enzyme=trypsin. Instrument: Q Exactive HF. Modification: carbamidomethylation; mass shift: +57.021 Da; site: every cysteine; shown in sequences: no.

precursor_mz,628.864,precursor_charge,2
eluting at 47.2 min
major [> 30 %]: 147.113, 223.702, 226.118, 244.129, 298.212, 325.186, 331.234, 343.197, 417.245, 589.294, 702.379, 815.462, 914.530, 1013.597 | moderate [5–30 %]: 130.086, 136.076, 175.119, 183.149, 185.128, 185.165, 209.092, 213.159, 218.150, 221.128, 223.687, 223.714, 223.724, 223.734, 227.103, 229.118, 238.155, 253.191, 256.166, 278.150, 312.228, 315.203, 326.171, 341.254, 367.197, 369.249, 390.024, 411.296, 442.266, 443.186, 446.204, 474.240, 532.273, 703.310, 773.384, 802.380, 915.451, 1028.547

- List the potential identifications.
  DKVVILGDGNVK, 0.99

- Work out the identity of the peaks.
  130.09: y1-NH3, 147.11: y1, 185.17: VI-CO internal, 213.16: VI internal, 226.12: b2-H2O, 227.10: b2-NH3, 244.13: b2, 312.23: VVI internal, 315.20: a3, 325.19: b3-H2O, 326.17: b3-NH3, 343.20: b3, 417.25: y4, 442.27: b4, 532.27: y5, 589.29: y6, 702.38: y7, 815.46: y8, 914.53: y9, 1013.60: y10

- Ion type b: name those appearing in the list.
  b2, b3 and b4.

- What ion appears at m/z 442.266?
  The peak at m/z 442.266 is b4: the first 4 residues (DKVV), charge 1+.